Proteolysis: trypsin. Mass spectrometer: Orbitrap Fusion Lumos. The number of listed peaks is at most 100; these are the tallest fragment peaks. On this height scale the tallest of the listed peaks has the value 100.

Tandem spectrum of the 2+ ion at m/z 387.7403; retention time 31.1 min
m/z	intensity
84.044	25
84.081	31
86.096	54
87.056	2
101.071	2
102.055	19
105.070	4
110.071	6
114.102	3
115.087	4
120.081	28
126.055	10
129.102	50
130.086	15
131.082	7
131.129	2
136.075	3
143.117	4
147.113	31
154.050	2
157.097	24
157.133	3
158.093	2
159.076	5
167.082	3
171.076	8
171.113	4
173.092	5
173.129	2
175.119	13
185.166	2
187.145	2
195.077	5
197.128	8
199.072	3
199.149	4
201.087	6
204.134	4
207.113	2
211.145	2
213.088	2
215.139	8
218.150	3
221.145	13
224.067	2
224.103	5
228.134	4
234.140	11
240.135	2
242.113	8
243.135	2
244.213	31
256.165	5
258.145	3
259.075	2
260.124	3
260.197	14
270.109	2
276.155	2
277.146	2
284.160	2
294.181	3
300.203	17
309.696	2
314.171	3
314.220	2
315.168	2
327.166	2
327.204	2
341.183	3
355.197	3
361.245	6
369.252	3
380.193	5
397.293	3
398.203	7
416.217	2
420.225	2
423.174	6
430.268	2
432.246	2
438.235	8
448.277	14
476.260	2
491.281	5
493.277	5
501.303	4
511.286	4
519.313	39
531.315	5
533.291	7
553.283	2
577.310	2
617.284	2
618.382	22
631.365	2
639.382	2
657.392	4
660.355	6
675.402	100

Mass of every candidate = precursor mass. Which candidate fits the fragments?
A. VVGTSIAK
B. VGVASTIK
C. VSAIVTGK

Choose B, VGVASTIK.

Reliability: 0.99
Annotated peaks:
147.113  y1
260.197  y2
361.245  y3
448.277  y4
519.313  y5
618.382  y6
309.696  y6^2
675.402  y7
157.097  b2
256.165  b3
327.204  b4
130.086  y1-NH3
430.268  y4-H2O
501.303  y5-H2O
657.392  y7-H2O
129.102  a2
131.082  AS-CO internal
143.117  VA-CO internal
159.076  AS internal
171.113  VA internal
187.145  TI-CO internal
197.128  TI-H2O internal
215.139  TI internal
228.134  GVA internal
240.135  VAS-H2O internal
242.113  AST-H2O internal
258.145  VAS internal
260.124  AST internal
315.168  GVAS internal
84.081  imm K-NH3
86.096  imm L/I